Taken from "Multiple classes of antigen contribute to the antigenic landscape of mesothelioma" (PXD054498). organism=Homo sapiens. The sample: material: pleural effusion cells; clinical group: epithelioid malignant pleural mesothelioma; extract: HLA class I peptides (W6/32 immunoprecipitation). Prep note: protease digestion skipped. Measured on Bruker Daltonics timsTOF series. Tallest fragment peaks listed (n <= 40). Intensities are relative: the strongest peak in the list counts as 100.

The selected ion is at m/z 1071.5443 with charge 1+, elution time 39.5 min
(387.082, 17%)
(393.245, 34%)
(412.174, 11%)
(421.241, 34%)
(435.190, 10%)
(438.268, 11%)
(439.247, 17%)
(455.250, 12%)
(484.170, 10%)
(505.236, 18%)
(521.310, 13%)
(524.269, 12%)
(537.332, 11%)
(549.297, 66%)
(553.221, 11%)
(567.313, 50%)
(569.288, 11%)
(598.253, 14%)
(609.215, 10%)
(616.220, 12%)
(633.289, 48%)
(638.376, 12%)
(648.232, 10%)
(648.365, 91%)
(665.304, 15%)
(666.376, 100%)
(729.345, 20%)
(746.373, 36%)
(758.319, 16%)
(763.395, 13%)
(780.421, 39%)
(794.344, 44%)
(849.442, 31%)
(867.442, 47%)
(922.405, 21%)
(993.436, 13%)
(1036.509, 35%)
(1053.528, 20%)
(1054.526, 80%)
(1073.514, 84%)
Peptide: EPVIQVNSW
Certainty: 0.99
Mods: none | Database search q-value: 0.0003 | Protein match: Centrosomal protein of 97 kDa (CEP97, Q8IW35) | Protein positions: 343-351 | Protein's organism: Homo sapiens | Neutral mass: 1070.537 Da
Peak annotations: [(421.241, "b4-H2O"), (438.268, "int(PVIQ)"), (439.247, "b4"), (455.250, "int(IQVN)"), (505.236, "y4"), (537.332, "int(PVIQV)"), (549.297, "b5-H2O"), (567.313, "b5"), (633.289, "y5"), (638.376, "a6"), (648.365, "b6-H2O"), (666.376, "b6"), (729.345, "y6-NH3"), (746.373, "y6"), (763.395, "b7-NH3"), (780.421, "b7"), (849.442, "b8-H2O"), (867.442, "b8"), (1053.528, "precursor-H2O"), (1054.526, "precursor-NH3")]